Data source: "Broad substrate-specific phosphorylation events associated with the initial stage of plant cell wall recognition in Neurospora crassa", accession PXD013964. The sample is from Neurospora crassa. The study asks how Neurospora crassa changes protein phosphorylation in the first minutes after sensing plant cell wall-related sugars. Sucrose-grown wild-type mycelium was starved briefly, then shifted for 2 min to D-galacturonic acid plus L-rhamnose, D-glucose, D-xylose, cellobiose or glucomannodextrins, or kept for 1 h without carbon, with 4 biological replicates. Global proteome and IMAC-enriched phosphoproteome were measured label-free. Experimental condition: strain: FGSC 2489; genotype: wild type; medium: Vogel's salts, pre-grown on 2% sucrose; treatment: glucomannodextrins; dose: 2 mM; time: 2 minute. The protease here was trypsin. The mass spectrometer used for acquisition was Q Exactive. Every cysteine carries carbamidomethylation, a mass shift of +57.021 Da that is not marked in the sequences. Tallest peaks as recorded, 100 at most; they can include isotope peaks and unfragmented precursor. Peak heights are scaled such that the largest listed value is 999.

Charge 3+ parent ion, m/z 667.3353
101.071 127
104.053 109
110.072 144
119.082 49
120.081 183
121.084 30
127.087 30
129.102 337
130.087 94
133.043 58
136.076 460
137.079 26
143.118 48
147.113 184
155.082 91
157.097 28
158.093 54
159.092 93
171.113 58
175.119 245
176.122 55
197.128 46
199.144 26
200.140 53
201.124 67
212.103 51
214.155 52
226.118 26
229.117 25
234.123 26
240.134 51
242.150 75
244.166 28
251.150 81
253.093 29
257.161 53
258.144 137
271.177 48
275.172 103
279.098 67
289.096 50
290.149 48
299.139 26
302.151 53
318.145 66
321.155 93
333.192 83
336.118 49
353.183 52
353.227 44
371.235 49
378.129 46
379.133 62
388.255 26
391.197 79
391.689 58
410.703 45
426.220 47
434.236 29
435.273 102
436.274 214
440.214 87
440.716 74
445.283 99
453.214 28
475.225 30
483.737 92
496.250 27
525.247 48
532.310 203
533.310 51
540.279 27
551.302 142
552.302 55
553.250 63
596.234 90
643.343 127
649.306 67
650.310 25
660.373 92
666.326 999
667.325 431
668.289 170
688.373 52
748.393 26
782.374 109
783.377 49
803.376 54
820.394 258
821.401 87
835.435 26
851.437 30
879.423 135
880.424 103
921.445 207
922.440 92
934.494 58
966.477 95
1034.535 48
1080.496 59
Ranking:
  KKNPGYYDLTCQSGLQK (confident, 99%)
Formula: C87H138N24O28S
Bond coverage: 13 of 16
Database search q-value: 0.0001
Protein's organism: Neurospora crassa
Measured neutral mass: 1998.984 Da
Matched peaks: 136.08 imm Y | 129.10 b2^2+ | 820.39 y7 | 921.45 y8 | 532.31 y5 | 147.11 y1 | 258.14 y2-NH3 | 101.07 imm Q | 643.34 y6-NH3 | 275.17 y2 | 445.28 y4 | 966.48 b8 | 130.09 y1-NH3 | 483.74 b8^2+ | 660.37 y6 | 922.44 y8 isotope | 596.23 internal PGYYD | 821.40 y7 isotope | 318.15 internal PGY | 133.04 imm C(cam) | 803.38 y7-NH3 | 257.16 y2-H2O | 688.37 b6 | 533.31 y5 isotope | 371.24 b3 | 1034.54 y9 | 426.22 b7^2+ | 410.70 y7^2+ | 353.23 b3-H2O | 475.23 b8-NH3^2+ | 851.44 b7 | 540.28 b9^2+ | 137.08 imm Y isotope | 388.26 y3